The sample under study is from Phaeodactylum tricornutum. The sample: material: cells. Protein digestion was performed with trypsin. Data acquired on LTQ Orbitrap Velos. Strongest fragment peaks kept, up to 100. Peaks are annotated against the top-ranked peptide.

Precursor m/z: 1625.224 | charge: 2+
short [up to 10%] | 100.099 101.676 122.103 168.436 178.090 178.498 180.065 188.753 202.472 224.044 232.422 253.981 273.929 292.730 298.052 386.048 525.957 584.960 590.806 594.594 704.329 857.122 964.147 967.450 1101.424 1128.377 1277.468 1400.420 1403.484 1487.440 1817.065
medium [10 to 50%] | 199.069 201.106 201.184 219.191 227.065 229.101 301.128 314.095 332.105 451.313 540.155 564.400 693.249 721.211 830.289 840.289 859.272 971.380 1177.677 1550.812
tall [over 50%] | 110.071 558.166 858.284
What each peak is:
* 451.313 = y1
* 564.400 = y2
* 1177.677 = y8
* 227.065 = b2-98
* 314.095 = b3-98
* 558.166 = b5-98
* 858.284 = b7-98
* 971.380 = b8-98
* 201.106 = internal PM-28
* 229.101 = internal PM
* 301.128 = internal YH
* 110.071 = H immonium
Assignment: [+42.0106]-S[+79.9663]DSEDYHIESTDAGASATIPMEAGQIK[+304.2054] (0.70); [+42.0106]-SDS[+79.9663]EDYHIESTDAGASATIPMEAGQIK[+304.2054] (0.15)
The peaks do not settle the modification site.
Protein: Uncharacterized protein (PTTT1_LOCUS5738, A0A8J9SEU8) | Taxon: Phaeodactylum tricornutum